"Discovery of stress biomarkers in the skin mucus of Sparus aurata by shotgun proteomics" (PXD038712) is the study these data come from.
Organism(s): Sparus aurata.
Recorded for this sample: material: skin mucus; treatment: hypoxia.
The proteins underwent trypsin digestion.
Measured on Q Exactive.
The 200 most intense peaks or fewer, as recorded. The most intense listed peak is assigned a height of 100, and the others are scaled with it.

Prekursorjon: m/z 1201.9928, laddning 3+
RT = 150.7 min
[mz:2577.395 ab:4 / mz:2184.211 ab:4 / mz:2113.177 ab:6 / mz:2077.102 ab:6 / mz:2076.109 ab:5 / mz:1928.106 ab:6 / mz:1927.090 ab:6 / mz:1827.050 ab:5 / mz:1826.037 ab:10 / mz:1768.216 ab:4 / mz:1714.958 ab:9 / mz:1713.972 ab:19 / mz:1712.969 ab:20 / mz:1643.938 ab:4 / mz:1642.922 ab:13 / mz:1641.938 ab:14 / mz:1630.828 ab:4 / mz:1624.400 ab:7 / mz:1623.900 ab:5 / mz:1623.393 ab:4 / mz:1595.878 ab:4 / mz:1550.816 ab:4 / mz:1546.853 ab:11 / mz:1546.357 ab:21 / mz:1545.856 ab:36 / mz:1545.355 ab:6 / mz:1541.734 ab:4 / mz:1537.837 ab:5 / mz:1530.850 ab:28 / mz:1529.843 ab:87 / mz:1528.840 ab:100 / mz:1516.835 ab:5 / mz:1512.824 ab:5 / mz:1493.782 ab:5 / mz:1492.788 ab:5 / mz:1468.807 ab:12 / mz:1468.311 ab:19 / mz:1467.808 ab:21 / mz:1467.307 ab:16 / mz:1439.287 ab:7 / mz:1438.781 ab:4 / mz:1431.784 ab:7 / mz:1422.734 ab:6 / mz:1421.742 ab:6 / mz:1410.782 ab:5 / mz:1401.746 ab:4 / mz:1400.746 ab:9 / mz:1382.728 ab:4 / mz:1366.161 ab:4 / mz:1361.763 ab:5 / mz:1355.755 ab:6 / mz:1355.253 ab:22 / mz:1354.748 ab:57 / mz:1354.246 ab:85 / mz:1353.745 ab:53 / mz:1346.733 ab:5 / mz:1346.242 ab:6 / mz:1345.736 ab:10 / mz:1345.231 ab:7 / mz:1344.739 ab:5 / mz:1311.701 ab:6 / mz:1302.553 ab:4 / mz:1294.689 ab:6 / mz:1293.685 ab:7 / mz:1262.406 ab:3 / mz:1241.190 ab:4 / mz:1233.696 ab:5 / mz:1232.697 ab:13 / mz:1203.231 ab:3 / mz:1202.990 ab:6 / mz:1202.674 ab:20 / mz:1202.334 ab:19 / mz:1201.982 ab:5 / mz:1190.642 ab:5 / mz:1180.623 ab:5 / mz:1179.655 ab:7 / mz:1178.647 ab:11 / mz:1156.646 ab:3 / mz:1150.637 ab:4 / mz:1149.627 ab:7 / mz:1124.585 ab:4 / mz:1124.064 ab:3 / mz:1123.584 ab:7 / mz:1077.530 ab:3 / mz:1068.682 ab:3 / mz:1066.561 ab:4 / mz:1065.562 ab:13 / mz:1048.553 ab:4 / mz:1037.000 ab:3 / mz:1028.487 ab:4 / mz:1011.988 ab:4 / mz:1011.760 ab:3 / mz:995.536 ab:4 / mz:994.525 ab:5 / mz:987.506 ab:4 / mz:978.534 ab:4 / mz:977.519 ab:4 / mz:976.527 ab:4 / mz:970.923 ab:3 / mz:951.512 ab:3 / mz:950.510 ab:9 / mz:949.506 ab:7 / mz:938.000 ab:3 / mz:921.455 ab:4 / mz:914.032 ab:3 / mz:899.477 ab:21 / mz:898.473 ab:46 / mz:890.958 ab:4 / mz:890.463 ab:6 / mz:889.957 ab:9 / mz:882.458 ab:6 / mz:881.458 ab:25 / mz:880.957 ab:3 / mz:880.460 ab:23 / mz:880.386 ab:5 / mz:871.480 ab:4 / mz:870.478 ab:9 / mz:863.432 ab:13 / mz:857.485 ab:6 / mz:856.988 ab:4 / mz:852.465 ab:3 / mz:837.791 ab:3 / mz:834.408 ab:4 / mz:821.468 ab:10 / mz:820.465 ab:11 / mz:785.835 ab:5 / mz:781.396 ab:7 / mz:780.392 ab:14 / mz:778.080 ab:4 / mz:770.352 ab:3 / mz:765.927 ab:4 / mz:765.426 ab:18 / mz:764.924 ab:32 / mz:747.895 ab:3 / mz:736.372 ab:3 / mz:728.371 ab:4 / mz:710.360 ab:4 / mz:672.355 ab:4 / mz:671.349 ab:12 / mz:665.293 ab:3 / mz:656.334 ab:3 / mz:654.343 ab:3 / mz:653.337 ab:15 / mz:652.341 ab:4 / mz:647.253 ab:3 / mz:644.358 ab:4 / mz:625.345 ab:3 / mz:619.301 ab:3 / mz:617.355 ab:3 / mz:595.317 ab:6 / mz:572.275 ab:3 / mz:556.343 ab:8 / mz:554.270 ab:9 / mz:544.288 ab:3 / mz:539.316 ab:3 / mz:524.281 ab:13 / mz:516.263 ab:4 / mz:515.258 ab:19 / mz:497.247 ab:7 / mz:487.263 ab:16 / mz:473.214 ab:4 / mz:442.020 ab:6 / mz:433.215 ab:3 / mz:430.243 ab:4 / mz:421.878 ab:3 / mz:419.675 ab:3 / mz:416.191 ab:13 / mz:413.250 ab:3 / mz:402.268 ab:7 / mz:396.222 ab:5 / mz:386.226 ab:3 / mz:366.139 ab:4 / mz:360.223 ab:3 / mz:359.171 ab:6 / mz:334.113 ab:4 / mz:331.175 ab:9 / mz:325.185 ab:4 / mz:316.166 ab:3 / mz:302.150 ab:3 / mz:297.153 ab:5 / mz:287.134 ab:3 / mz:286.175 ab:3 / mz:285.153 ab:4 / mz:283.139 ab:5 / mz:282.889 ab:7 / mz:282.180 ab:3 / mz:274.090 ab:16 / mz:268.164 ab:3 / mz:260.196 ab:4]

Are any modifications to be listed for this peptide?
No, there is none to report.

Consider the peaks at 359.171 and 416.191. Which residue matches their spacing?
Observed difference: 57.020. Matching residue: glycine (G). Residue mass: 57.021.

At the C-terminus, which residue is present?
Lysine, K.

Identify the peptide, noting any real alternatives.
  GPGFGVGVGGIPGAGLQAGQTIALPAQGLIEFRDALAK | strong, 95%

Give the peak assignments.
1528.840	y14
1529.843	y14 M+1
1354.246	y27++ M+1
1354.748	y27++ M+2
1353.745	y27++
898.473	b11
764.924	y14++
1530.850	y14 M+2
881.458	b11-H2O M+1
880.460	b11-H2O
1355.253	y27++ M+3
899.477	b11 M+1
1467.808	y30++ M+1
1712.969	y16
1713.972	y16 M+1
1468.311	y30++ M+2
515.258	b6
765.426	y14++ M+1
1467.307	y30++
487.263	a6
653.337	b8-H2O
1641.938	y15
524.281	int PGAGLQ
1232.697	y11
416.191	b5
671.349	b8
1468.807	y30++ M+3
820.465	y7
1826.037	y17
1345.736	y27-H2O++ M+2
821.468	y7 M+1
870.478	a11
331.175	a4
554.270	b7-H2O
1293.685	b16
1439.287	y29++ M+1
949.506	y8
402.268	y4
497.247	b6-H2O
1431.784	y13
1624.400	y34++ M+2
1345.231	y27-H2O++ M+1
1123.584	b14
1294.689	b16 M+1
857.485	y16++ M+1
359.171	b4
1346.242	y27-H2O++ M+3
1421.742	b17
1545.355	y32++
1927.090	y18
1928.106	y18 M+1
882.458	b11-H2O M+2
1422.734	b17 M+1
2077.102	b24 M+1
2076.109	b24
1516.835	y31++
1623.900	y34++ M+1
283.139	int PGAG
1827.050	y17 M+1
1344.739	y27-H2O++
396.222	int PGAGL
1493.782	b18 M+1
1201.982	precursor+++
1492.788	b18
1233.696	y11 M+1
297.153	int PAQ
1438.781	y29++
325.185	int GGIP
1623.393	y34++
765.927	y14++ M+2
1150.637	y36+++
871.480	a11 M+1
516.263	b6 M+1
1241.190	y24++
710.360	b9-H2O
672.355	b8 M+1
1124.585	b14 M+1
856.988	y16++
977.519	b12-H2O
728.371	b9
287.134	int GQT
286.175	int TIA
654.343	b8-H2O M+1
282.180	int ALP
572.275	b7
433.215	int EFR
544.288	a7
302.150	int PGF
268.164	int GIP